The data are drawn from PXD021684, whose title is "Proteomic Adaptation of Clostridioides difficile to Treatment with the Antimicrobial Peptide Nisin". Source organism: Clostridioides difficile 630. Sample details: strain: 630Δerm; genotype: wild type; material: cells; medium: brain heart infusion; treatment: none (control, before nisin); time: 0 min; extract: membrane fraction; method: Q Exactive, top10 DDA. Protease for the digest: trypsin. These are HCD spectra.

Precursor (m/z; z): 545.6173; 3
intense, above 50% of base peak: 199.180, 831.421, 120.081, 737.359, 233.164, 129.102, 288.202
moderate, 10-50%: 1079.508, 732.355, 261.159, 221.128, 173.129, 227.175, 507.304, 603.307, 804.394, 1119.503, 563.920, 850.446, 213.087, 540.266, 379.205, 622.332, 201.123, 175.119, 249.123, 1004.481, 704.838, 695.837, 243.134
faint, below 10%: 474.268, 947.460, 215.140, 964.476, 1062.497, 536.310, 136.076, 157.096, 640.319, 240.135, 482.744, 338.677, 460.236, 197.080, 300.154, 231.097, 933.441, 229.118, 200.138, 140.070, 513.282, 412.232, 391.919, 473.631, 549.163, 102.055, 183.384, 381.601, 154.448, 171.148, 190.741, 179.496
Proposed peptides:
1. ILETVDNLN[Deamidated]DKGFR (prob. 0.99)
Mods: deamidation on N9
Formula: C71H115N19O25
Calculated monoisotopic mass: 1633.8312 Da
Precursor mass error: -0.7 ppm
Matched intensity: 40%
Backbone bonds with an ion: 10 of 13
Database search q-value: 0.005
Source protein: Magnesium-transporting ATPase, P-type 1 (mgtA, Q180M0)
Protein positions: 497-510
Marked peaks: a_2 = 199.180, F immonium = 120.081, y_6 = 737.359, y_9 = 1079.508, b_2 = 227.175, y_4 = 507.304, y_7 = 850.446, y_9(2+) = 540.266, y_3 = 379.205, y_5 = 622.332, y_1 = 175.119, y_12(2+) = 704.838, y_12-18(2+) = 695.837, y_8-17 = 947.460, y_8 = 964.476, y_9-17 = 1062.497, y_11(2+) = 640.319, y_8(2+) = 482.744, E immonium = 102.055